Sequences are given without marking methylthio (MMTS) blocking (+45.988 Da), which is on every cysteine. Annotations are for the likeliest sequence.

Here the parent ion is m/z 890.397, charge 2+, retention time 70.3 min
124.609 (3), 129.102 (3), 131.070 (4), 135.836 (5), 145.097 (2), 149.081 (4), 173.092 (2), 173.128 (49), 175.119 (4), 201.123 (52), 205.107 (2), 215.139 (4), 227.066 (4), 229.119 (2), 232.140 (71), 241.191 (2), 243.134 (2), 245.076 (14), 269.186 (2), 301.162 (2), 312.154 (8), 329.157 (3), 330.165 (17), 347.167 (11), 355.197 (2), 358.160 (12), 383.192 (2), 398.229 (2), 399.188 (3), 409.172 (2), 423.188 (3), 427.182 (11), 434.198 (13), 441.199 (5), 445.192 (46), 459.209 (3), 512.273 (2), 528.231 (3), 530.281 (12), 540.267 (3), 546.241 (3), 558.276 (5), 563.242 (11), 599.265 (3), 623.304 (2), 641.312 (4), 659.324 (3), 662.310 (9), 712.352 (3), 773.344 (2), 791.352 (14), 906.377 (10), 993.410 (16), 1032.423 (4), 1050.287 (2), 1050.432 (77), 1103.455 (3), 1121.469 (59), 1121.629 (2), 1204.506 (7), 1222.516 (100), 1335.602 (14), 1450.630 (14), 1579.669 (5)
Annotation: [(175.119, "y1 +R"), (232.140, "y2 +G"), (347.167, "y3 +N[Deamidated]"), (434.198, "y4 +S"), (563.242, "y5 +E"), (662.310, "y6 +V"), (791.352, "y7 +E"), (906.377, "y8 +D"), (993.410, "y9 +S"), (1050.432, "y10 +G"), (1121.469, "y11 +A"), (1222.516, "y12 +T"), (1335.602, "y13 +I"), (1450.630, "y14 +D"), (1579.669, "y15 +E"), (201.123, "b2 +SL"), (330.165, "b3 +E"), (445.192, "b4 +D"), (558.276, "b5 +I"), (659.324, "b6 +T"), (329.157, "y3-H2O"), (773.344, "y7-H2O"), (1032.423, "y10-H2O"), (1103.455, "y11-H2O"), (1204.506, "y12-H2O"), (312.154, "b3-H2O"), (427.182, "b4-H2O"), (540.267, "b5-H2O"), (641.312, "b6-H2O"), (712.352, "b7-H2O"), (173.128, "a2"), (530.281, "a5"), (145.097, "int TA-CO"), (173.092, "int TA"), (215.139, "int IT"), (227.066, "int ED-H2O"), (229.119, "int DI"), (243.134, "int LE"), (245.076, "int ED"), (358.160, "int LED"), (459.209, "int EDIT")]
Top candidate: SLEDITAGSDEVESN[Deamidated]GR
Reliability: confident, 99%
PTMs: deamidation on N15
Elemental formula: C70H114N20O34
Calculated mass: 1778.7806 Da
Matched intensity: 92%
Bond coverage: 15 of 16
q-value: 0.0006
Taxon: Marchantia polymorpha
Observed mass: 1778.779 Da

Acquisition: Sample source (organism): Marchantia polymorpha. Digested with trypsin. Acquisition details: instrument Orbitrap Exploris 480, fragmentation HCD.